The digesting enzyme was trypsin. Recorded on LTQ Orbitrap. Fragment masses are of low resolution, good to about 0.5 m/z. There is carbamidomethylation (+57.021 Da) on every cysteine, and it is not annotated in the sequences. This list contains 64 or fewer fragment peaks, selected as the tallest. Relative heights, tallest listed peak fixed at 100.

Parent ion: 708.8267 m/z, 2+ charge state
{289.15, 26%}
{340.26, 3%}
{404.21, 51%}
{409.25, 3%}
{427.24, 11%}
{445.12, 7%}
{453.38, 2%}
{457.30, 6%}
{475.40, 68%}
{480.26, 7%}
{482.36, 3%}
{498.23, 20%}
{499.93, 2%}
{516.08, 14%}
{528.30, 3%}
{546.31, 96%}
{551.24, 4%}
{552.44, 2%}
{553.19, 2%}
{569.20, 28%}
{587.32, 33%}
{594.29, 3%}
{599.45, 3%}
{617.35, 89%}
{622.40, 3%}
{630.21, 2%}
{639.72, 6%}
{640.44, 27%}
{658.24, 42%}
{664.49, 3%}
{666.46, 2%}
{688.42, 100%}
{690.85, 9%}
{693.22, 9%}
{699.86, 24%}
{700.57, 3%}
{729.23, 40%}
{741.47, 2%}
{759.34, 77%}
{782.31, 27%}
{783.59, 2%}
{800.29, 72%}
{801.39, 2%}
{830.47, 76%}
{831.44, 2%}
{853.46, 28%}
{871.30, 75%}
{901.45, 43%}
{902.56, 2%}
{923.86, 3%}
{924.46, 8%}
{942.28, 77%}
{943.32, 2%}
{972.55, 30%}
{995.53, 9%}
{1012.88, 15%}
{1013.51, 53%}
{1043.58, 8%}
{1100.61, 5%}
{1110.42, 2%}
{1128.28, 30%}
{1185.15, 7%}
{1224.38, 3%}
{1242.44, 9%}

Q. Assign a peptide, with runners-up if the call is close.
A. GGDSGAAAAAAAAADGGR, probability 99%

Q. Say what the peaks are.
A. y3 at 289.15, y4 at 404.21, b6-H2O at 427.24, b6 at 445.12, y5-H2O at 457.30, y5 at 475.40, b7-H2O at 498.23, b7 at 516.08, y6-H2O at 528.30, y6 at 546.31, b8-H2O at 569.20, b8 at 587.32, y15++ at 594.29, y7-H2O at 599.45, y7 at 617.35, b9-H2O at 640.44, b9 at 658.24, y8 at 688.42, prec-H2O++ at 699.86, b10 at 729.23, y9-H2O at 741.47, y9 at 759.34, b11-H2O at 782.31, b11 at 800.29, b11 M+1 at 801.39, y10 at 830.47, y10 M+1 at 831.44, b12-H2O at 853.46, b12 at 871.30, y11 at 901.45, y11 M+1 at 902.56, b13-H2O at 924.46, b13 at 942.28, b13 M+1 at 943.32, y12 at 972.55, b14-H2O at 995.53, b14 at 1013.51, y13 at 1043.58, y14 at 1100.61, b15-H2O at 1110.42, b15 at 1128.28, b17 at 1242.44

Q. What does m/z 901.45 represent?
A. You are looking at y11 at m/z 901.45, which corresponds to the last 11 residues (AAAAAAADGGR), charge 1+.

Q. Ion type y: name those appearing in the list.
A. y3, y4, y5, y6, y7, y8, y9, y10, y11, y12, y13, y14 and y15.